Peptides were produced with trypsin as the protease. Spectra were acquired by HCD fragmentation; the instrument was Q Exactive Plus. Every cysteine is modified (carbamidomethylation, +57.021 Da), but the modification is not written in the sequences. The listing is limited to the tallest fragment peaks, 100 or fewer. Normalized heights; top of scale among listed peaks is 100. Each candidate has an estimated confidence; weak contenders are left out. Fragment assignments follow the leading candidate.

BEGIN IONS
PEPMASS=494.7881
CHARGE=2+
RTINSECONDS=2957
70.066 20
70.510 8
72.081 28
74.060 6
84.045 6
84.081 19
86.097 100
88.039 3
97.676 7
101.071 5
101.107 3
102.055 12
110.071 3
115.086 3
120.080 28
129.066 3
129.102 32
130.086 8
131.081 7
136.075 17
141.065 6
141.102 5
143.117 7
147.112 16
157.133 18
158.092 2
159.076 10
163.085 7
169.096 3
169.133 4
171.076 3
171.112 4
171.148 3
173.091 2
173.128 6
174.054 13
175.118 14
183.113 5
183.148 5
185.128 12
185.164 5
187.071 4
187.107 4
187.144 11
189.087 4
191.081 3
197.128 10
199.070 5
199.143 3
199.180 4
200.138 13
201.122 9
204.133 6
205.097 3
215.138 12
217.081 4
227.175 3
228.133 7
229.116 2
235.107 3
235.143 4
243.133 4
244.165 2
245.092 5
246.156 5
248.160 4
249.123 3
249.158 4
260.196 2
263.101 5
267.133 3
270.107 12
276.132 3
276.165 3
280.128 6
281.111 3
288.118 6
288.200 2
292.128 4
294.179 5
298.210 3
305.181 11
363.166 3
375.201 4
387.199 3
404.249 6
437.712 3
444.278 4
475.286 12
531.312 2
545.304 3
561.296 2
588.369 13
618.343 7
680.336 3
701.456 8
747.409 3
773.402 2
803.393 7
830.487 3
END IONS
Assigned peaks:
* 147.112 = y1
* 204.133 = y2
* 305.181 = y3
* 404.249 = y4
* 475.286 = y5
* 588.369 = y6
* 701.456 = y7
* 159.076 = b2
* 288.118 = b3
* 129.102 = y1-H2O
* 130.086 = y1-NH3
* 187.107 = y2-NH3
* 141.065 = b2-H2O
* 270.107 = b3-H2O
* 131.081 = a2
* 298.210 = int IIA
* 72.081 = Imm-V
* 74.060 = Imm-T
* 84.045 = Imm-E-H2O
* 84.081 = Imm-K-NH3
* 86.097 = Imm-L/I
* 101.107 = Imm-K
* 102.055 = Imm-E
Suggested sequence: ASEIIAVTGK [almost certain, 99%]
Matched intensity: 44%
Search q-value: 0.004
Measured neutral mass: 987.562 Da
Cleavage: one end was not made by the enzyme
Order not shown by the fragments: A1-S2